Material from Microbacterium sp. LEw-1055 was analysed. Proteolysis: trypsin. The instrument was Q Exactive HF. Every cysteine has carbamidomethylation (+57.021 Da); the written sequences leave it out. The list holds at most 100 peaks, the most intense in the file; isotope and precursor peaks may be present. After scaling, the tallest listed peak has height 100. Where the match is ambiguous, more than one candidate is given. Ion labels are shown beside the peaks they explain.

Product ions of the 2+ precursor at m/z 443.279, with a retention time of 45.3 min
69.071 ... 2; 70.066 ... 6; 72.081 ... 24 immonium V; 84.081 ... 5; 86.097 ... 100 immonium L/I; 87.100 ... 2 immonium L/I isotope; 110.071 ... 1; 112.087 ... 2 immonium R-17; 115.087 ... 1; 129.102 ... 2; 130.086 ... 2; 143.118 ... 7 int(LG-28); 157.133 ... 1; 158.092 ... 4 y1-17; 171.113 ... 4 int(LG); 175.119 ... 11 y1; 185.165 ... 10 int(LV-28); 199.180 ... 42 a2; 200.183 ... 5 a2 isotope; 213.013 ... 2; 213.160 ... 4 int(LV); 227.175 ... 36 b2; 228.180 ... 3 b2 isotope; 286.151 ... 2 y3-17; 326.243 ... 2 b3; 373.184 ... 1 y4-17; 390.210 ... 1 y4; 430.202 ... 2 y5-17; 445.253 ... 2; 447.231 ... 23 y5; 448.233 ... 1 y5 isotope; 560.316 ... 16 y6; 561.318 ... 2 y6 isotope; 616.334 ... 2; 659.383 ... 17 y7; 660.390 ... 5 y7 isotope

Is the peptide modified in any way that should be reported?
No.

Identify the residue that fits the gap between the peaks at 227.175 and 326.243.
Here the gap is 99.068, a match for valine (V) with its residue mass of 99.068.

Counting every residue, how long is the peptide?
The peptide has 9 residues.

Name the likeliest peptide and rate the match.
ILVLGSGAR
Assignment confidence: near certain, 99%
Close rivals: none found